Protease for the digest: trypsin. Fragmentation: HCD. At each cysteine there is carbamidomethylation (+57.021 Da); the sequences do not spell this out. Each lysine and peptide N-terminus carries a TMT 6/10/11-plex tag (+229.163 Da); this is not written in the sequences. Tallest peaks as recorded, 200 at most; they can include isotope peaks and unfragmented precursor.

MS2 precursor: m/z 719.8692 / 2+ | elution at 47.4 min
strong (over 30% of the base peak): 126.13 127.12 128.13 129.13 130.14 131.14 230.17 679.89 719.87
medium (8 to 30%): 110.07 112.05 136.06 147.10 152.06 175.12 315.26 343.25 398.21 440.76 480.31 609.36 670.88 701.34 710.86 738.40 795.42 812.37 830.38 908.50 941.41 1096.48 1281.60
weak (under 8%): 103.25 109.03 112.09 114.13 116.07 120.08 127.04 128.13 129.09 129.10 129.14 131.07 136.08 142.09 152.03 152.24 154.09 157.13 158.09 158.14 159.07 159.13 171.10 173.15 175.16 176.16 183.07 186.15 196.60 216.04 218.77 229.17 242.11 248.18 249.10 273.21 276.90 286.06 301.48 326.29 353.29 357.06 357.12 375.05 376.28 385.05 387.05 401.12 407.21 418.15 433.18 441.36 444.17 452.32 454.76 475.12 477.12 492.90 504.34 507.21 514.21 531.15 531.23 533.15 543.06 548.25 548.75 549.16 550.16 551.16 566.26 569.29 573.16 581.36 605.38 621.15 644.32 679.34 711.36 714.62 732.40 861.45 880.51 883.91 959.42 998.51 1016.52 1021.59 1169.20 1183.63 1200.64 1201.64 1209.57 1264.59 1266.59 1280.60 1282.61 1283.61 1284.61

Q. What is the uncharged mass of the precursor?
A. Taking the proton mass 1.00728 off the m/z and then multiplying by 2 gives 1437.724 Da.

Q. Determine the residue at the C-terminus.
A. Residue: arginine (R).

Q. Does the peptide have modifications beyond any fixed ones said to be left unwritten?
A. Yes. What should be reported: phosphorylation on Y8.

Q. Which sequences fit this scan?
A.
- LHEEGIIY(ph)R	almost certain, 99%

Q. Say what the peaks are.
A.
175.12,y1
418.15,y2
531.23,y3
644.32,y4
701.34,y5
830.38,y6
959.42,y7
1096.48,y8
548.75,y8++
343.25,b1
480.31,b2
609.36,b3
738.40,b4
795.42,b5
398.21,b5++
908.50,b6
454.76,b6++
1021.59,b7
158.09,y1-NH3
401.12,y2-NH3
514.21,y3-NH3
812.37,y6-H2O
941.41,y7-H2O
315.26,a1
452.32,a2
581.36,a3
880.51,a6
670.88,prec-H3PO4++
710.86,prec-H2O++
719.87,prec++
357.12,internal-IY(ph)
110.07,immonium H
112.09,immonium R-NH3
136.08,immonium Y
216.04,immonium Y(ph)
230.17,cleaved tag
126.13,tag reporter
127.12,tag reporter
128.13,tag reporter
128.13,tag reporter
129.13,tag reporter
129.14,tag reporter
130.14,tag reporter
131.14,tag reporter
711.36,prec-H2O++ iso1

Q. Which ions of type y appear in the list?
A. y1, y2, y3, y4, y5, y6, y7 and y8.

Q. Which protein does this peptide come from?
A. Valine--tRNA ligase (VARS1, P26640), residues 462 to 470.